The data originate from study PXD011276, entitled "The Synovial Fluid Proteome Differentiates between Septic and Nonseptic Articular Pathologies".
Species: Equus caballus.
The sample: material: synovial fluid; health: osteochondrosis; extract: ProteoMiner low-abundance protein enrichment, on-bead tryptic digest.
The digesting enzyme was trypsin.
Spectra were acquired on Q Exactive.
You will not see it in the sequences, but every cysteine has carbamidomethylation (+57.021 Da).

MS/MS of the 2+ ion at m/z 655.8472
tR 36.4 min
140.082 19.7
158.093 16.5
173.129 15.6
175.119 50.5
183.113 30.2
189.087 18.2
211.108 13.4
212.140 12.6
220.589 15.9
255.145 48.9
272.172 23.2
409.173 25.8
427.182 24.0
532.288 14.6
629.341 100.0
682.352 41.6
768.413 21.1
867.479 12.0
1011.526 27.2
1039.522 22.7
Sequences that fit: {"[Gln->pyro-Glu]-QVDTVRPPYPR": 0.99}
Modifications: cyclisation to pyroglutamate on the N-terminus | Error: +1.5 ppm | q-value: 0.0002 | Protein: Vitronectin (VTN, F6V881) | Location: 460-470 | Species: Equus caballus | Order not fixed by the main ion series: Q1-V2, D3-T4, V5-R6, P8-Y9
Peak assignments:
158.093	y1-NH3
175.119	y1
183.113	a2
211.108	b2
255.145	y2-NH3
272.172	y2
409.173	b4-H2O
427.182	b4
532.288	y4
629.341	y5
682.352	b6
768.413	y6-NH3
867.479	y7-NH3
1011.526	a9
1039.522	b9